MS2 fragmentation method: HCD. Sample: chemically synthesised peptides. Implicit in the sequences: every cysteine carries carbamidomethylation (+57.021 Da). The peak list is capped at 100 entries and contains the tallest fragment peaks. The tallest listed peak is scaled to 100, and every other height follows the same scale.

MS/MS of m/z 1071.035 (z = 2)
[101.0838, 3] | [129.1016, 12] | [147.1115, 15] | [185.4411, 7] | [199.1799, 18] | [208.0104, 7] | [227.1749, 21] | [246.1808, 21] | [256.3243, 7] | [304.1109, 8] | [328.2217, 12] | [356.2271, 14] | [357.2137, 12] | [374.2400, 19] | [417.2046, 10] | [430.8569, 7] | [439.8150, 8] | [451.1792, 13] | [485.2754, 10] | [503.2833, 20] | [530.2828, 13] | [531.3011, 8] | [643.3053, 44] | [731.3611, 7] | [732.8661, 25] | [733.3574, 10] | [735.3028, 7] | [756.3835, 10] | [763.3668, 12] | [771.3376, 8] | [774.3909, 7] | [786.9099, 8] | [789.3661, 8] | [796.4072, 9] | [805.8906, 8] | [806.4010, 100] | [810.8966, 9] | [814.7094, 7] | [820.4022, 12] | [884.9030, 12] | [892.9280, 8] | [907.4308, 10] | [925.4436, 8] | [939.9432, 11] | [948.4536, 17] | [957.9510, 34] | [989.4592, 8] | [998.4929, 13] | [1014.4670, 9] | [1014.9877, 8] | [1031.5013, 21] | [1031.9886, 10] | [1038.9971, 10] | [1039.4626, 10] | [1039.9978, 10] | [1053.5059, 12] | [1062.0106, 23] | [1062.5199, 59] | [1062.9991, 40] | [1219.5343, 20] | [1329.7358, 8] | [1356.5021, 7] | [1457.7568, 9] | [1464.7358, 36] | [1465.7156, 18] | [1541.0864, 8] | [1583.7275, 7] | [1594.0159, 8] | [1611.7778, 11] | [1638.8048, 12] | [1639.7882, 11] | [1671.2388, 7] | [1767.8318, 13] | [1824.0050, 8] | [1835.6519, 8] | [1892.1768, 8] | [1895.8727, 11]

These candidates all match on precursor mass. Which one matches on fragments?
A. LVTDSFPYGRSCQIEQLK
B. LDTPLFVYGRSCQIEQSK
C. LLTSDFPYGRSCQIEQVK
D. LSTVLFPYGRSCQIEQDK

Chosen: C (LLTSDFPYGRSCQIEQVK).

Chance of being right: 0.99
Annotated peaks:
* 147.1115 = y1
* 246.1808 = y2
* 374.2400 = y3
* 503.2833 = y4
* 1464.7358 = y12
* 732.8661 = y12++
* 1611.7778 = y13
* 806.4010 = y13++
* 907.4308 = y15++
* 957.9510 = y16++
* 227.1749 = b2
* 328.2217 = b3
* 530.2828 = b5
* 774.3909 = b7
* 763.3668 = b13++
* 1638.8048 = b14
* 1767.8318 = b15
* 1895.8727 = b16
* 948.4536 = b16++
* 129.1016 = y1-H2O
* 356.2271 = y3-H2O
* 357.2137 = y3-NH3
* 485.2754 = y4-H2O
* 756.3835 = b7-H2O
* 810.8966 = b14-H2O++
* 939.9432 = b16-NH3++
* 989.4592 = b17-NH3++
* 199.1799 = a2
* 1062.5199 = precursor-NH3++
* 304.1109 = int. TSD
* 451.1792 = int. TSDF